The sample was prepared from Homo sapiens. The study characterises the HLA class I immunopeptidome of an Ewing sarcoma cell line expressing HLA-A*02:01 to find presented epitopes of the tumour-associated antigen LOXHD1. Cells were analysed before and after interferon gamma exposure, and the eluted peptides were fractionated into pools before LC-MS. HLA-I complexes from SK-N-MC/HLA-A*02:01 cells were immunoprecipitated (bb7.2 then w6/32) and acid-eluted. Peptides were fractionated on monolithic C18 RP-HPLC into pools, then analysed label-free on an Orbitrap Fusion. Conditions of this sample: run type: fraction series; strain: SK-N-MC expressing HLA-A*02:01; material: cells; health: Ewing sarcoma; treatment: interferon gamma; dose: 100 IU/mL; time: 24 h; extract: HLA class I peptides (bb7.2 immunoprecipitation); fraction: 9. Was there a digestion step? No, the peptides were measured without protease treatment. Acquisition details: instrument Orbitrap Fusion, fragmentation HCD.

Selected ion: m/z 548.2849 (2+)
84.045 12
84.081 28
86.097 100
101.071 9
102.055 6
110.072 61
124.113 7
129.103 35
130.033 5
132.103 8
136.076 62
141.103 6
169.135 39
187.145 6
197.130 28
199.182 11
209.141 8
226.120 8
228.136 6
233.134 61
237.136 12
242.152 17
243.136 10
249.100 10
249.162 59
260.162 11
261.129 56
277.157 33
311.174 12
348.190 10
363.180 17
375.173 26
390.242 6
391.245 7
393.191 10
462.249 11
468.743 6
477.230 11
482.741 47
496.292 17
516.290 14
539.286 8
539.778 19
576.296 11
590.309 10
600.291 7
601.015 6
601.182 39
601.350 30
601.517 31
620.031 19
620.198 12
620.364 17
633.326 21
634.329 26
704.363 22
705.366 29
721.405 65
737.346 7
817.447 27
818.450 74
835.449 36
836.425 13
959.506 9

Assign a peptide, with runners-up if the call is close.
M[Oxidation]LNPQHVQL
Match probability: 0.99

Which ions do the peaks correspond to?
84.05 = immonium Q-NH3, 86.10 = immonium L/I, 101.07 = immonium Q, 110.07 = immonium H, 132.10 = y1, 197.13 = b2-CH4SO, 233.13 = a2, 242.15 = y2-H2O, 243.14 = y2-NH3, 260.16 = y2, 261.13 = b2, 311.17 = b3-CH4SO, 363.18 = internal PQH, 375.17 = b3, 462.25 = internal PQHV, 482.74 = b8 2+, 496.29 = y4, 516.29 = p-CH4SO 2+, 539.29 = p-H2O 2+, 539.78 = p-NH3 2+, 590.31 = internal PQHVQ, 600.29 = b5, 721.41 = y6, 737.35 = b6, 835.45 = y7

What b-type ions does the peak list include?
b2, b3, b5, b6 and b8.

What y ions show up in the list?
y1, y2, y4, y6 and y7.

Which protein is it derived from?
Polycomb group RING finger protein 1 (PCGF1, Q9BSM1), residues 212 to 220.